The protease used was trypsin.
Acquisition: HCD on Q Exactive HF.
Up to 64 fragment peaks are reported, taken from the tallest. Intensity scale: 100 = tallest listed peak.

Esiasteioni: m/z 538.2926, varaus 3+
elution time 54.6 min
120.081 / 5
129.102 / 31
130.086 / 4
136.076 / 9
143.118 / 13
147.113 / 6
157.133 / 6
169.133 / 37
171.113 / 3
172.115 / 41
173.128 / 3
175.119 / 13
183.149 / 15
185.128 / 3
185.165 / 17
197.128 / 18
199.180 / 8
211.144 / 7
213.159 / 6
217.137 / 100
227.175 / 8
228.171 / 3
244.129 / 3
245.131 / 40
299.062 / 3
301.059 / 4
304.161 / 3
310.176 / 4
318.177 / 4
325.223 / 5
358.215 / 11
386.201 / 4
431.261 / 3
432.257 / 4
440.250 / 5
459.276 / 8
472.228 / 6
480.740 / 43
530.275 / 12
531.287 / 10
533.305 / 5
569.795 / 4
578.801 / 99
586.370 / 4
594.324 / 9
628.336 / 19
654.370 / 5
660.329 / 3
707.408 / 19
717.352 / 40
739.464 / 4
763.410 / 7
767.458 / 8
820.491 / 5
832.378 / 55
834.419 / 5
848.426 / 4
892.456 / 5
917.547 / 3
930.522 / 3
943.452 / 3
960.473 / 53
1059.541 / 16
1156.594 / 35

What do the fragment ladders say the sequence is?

Precursor m/z = 538.2926, charge = 3+, neutral mass = 1611.856 Da.

y-ion series, C-terminus onward, starting at 19.018 (water plus a proton):
y1 175.119: +156.101 = R
y2 304.161: +129.042 = E
y4 531.287: +227.126 = a gap that fits A + R, or L/I + N, or Q + V (order open)
y5 660.329: +129.042 = E
y6 717.352: +57.023 = G
y7 832.378: +115.026 = D
y8 960.473: +128.095 = K
y9 1059.541: +99.068 = V
y10 1156.594: +97.053 = P
MH+ - last y ion: 456.27 = an unread stretch

b ladder (N-terminus first), start = proton (1.007):
b2 245.131: +244.124 = a gap that fits F + P, or L/I + M (order open)
b3 358.215: +113.084 = L/I

Given the precursor mass, the b ion at 358.215 and the y ion at 1156.594 break bonds that are 99.06 apart: V

Putting the steps together: [244.124 Da]LVPVKDGE[227.126 Da]ER. This is not a full sequence. Mass does not tell L from I, so L stands for either.

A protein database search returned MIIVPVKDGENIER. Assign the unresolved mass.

Gap 244.124 -> MI (244.125)
Gap 227.126 -> NI (227.127)
Calculated mass 1611.865 Da; observed 1611.856 Da.

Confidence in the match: 0.99
Interpreted peaks: 169.133 (internal VP-CO); 175.119 (y1+); 185.165 (internal IV-CO); 197.128 (internal VP); 199.180 (internal II-CO); 213.159 (internal IV); 217.137 (a2+); 227.175 (internal II); 228.171 (internal VK); 244.129 (internal KD); 245.131 (b2+); 304.161 (y2+); 325.223 (internal PVK); 358.215 (b3+); 440.250 (b8-NH3++); 472.228 (y8-NH3++); 480.740 (y8++); 530.275 (y9++); 531.287 (y4+); 569.795 (y10-H2O++); 578.801 (y10++); 628.336 (y11++); 660.329 (y5+); 717.352 (y6+); 832.378 (y7+); 943.452 (y8-NH3+); 960.473 (y8+); 1059.541 (y9+); 1156.594 (y10+)
Looks chimeric with: GTPIIYINGK [z=2] - 147.113 (y1+); 318.177 (y3+); 431.261 (y4+); 594.324 (y5+); 707.408 (y6+); 820.491 (y7+); 917.547 (y8+)